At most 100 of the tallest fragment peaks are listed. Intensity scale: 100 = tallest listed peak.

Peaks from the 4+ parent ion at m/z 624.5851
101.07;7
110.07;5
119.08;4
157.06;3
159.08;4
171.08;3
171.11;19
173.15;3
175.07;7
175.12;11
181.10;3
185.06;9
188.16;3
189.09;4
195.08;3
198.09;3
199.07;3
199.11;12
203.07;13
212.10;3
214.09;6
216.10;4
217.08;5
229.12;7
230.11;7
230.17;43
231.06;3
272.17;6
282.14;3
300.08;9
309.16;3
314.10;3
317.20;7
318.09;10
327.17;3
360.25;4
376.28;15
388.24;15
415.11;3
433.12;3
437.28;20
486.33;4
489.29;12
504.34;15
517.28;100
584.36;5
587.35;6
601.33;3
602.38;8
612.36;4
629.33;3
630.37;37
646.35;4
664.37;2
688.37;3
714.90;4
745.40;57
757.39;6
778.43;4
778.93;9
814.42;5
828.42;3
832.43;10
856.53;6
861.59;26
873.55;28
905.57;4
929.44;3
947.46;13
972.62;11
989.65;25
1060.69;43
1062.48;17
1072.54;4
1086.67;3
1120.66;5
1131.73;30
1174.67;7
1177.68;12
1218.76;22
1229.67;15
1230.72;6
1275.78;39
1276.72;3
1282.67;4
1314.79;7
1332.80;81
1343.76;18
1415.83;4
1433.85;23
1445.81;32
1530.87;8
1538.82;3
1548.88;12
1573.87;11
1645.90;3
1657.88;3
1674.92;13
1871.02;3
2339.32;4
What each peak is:
* 376.28 = y1
* 504.34 = y2
* 861.59 = y3
* 989.65 = y4
* 1060.69 = y5
* 1131.73 = y6
* 1218.76 = y7
* 1275.78 = y8
* 1332.80 = y9
* 1433.85 = y10
* 1548.88 = y11
* 317.20 = b1
* 388.24 = b2
* 517.28 = b3
* 630.37 = b4
* 745.40 = b5
* 832.43 = b6
* 947.46 = b7
* 1062.48 = b8
* 486.33 = y2-H2O
* 972.62 = y4-NH3
* 1314.79 = y9-H2O
* 1415.83 = y10-H2O
* 1530.87 = y11-H2O
* 1645.90 = y12-H2O
* 612.36 = b4-H2O
* 814.42 = b6-H2O
* 929.44 = b7-H2O
* 360.25 = a2
* 489.29 = a3
* 602.38 = a4
* 159.08 = internal TG
* 175.07 = internal DS-CO
* 185.06 = internal DS-H2O
* 189.09 = internal DT-CO
* 198.09 = internal TGG-H2O
* 199.07 = internal DT-H2O
* 203.07 = internal DS
* 212.10 = internal SAA-H2O
* 216.10 = internal TGG
* 217.08 = internal DT
* 229.12 = internal ID
* 230.11 = internal SAA
* 231.06 = internal DD
* 300.08 = internal DSD-H2O
* 318.09 = internal DSD
* 433.12 = internal DSDD
* 101.07 = imm. Q
* 230.17 = cleaved tag
Candidates, best first:
- (tmt)-SAEIDSDDTGGSAAQK(tmt)QK(tmt) (0.99)
Bonds covered: 17 of 17; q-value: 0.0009; Protein match: Kinesin-1 heavy chain (KIF5B, P33176); Position in protein: 814-831; Protein's organism: Homo sapiens; Observed mass: 2494.311 Da; Order not fixed by the main ion series: none

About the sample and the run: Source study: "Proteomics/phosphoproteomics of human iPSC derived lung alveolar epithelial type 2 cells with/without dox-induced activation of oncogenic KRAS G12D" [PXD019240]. The analysed material came from Homo sapiens. Conditions of this sample: strain: iPSC line with NKX2-1 GFP and SFTPC tdTomato reporters; material: iPSC-derived alveolar epithelial type 2 cells; genotype: doxycycline-inducible KRAS G12D in AAVS1; extract: whole proteome; tmt mix: doxycycline vs vehicle. The digest was prepared with trypsin. The instrument in this experiment was Q Exactive HF-X. Fragment m/z values are singly charged equivalents where a charge could be assigned, and as recorded otherwise.